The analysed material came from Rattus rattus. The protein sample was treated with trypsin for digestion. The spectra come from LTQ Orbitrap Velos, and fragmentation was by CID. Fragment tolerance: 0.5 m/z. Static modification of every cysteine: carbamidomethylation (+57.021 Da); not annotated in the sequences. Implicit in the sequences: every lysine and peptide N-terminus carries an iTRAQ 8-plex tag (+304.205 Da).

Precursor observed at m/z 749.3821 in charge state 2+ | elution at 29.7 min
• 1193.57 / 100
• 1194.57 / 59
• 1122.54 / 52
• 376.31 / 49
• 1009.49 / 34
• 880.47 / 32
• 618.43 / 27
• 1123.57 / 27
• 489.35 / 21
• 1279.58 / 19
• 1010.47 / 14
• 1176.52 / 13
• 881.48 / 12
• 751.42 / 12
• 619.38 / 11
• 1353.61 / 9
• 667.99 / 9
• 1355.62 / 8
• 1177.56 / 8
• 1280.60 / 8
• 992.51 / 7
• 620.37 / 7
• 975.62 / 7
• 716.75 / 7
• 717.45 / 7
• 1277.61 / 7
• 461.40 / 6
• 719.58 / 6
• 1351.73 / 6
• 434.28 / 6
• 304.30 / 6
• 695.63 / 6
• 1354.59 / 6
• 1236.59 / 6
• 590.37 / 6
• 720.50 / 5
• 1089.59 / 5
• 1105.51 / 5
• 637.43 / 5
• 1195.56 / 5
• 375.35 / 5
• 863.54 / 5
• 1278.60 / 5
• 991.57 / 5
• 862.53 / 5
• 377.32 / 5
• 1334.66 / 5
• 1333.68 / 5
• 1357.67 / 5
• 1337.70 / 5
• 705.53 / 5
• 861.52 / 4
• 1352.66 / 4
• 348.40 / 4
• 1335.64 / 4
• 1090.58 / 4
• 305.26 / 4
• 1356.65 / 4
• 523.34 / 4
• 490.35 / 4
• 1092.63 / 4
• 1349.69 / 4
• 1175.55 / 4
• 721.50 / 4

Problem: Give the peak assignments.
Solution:
y4	523.34
y5 +N	637.43
y6 +N	751.42
y7 +E	880.47
y8 +E	1009.49
y9 +L	1122.54
b1 +A	376.31
b2 +L	489.35
b3 +E	618.43
b5 +EN	861.52
b6 +N	975.62
b7 +N	1089.59
b8 +F	1236.59
y7-H2O	862.53
y8-H2O	991.57
y8-NH3	992.51
y9-NH3	1105.51
a1	348.40
a2	461.40
a3	590.37
b1 isotope	377.32
b2 isotope	490.35
y7 isotope	881.48
y8 isotope	1010.47
b7 isotope	1090.58
y9 isotope	1123.57

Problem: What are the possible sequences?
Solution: ALEENNNFSR
ID confidence: almost certain

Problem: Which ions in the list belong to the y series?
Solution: y4, y5, y6, y7, y8 and y9.

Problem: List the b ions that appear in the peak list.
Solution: b1, b2, b3, b5, b6, b7 and b8.